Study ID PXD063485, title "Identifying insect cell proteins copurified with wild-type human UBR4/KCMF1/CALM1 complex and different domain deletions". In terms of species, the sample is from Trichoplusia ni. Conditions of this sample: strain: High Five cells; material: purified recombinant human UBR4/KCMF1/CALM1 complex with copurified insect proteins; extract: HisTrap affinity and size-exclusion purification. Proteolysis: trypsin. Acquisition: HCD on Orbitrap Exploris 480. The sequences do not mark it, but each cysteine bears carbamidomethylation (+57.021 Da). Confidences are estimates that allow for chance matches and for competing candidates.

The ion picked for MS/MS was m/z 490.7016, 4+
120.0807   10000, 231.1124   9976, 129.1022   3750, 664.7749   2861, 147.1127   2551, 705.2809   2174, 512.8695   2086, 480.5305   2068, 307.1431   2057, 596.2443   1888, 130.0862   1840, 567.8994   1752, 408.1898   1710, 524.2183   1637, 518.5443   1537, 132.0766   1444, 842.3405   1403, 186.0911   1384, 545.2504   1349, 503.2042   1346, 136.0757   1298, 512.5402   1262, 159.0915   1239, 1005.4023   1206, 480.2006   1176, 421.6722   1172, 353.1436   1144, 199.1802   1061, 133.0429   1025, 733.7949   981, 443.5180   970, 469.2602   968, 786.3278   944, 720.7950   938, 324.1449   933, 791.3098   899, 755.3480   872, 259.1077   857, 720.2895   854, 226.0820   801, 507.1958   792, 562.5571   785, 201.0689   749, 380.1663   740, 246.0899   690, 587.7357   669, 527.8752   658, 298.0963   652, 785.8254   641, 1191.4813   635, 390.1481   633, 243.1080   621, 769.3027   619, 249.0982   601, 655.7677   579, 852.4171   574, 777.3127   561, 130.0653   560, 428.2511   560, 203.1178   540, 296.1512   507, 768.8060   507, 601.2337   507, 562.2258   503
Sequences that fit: {"[Glu->pyro-Glu]-EFMNQHWYHCHTCK": "fair"}
Neutral mass: 1958.777 Da
Labelled peaks:
120.08 imm F
231.11 a2
129.10 y1-H2O
664.77 y9++
147.11 y1
705.28 y5
307.14 y2
596.24 y8++
130.09 y1-NH3
567.90 y12+++
408.19 y3
524.22 y11+++
842.34 y6
545.25 y4
503.20 y7++
136.08 imm Y
159.09 imm W
1005.40 y7
421.67 y6++
353.14 y5++
133.04 imm C(cam)
443.52 y9+++
786.33 y11++ isotope
720.80 y10-NH3++ isotope
324.14 int(HW)
259.11 b2
720.29 y10-NH3++
380.17 int(NQH)
246.09 int(MN)
587.74 y8-NH3++
298.10 int(HC)
785.83 y11++
1191.48 y8
390.15 b3
243.11 int(NQ)
769.30 b6
655.77 y9-H2O++
777.31 y11-NH3++
296.15 int(HW-CO)